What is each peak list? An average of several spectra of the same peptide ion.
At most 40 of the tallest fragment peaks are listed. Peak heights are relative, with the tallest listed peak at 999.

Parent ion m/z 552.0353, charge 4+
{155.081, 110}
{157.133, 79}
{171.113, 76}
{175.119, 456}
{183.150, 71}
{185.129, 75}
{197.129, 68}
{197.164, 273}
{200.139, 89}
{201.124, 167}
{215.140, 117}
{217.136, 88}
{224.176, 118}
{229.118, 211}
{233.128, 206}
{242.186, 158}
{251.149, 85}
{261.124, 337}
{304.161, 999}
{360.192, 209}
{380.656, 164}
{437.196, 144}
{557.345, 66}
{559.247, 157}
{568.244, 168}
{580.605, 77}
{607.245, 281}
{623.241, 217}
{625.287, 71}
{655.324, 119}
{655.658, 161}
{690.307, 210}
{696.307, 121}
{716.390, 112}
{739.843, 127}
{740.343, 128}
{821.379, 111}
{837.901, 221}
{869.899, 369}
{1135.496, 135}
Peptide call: KLPKPYVMLFDLHGM[Oxidation]DER
Estimated probability: 0.99
Mods: oxidation on M15 | Elemental formula: C100H157N25O27S2 | Theoretical neutral mass: 2204.1122 Da | Share of listed intensity explained: 77% | Cleavages seen: 11 of 17 | Protein match: NADH-quinone oxidoreductase subunit C/D (nuoC, P33599) | Position in protein: 62-79 | Protein's organism: Escherichia coli
Ion assignments: 304.161 y2, 175.119 y1, 869.899 y14^2, 261.124 internal PY, 837.901 y14-64^2, 623.241 y5, 229.118 internal DL, 690.307 y11^2, 360.192 internal PYV, 233.128 internal PY-28, 568.244 y9^2, 201.124 internal DL-28, 380.656 y6^2, 655.658 y16^3 iso1, 242.186 b2, 559.247 y9-18^2, 437.196 y7^2, 1135.496 y9, 740.343 y12^2 iso1, 739.843 y12^2, 696.307 y6-64, 655.324 y16^3, 224.176 b2-18, 821.379 y13^2, 251.149 internal LH

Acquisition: The sample was obtained from Escherichia coli. Fragmented by HCD.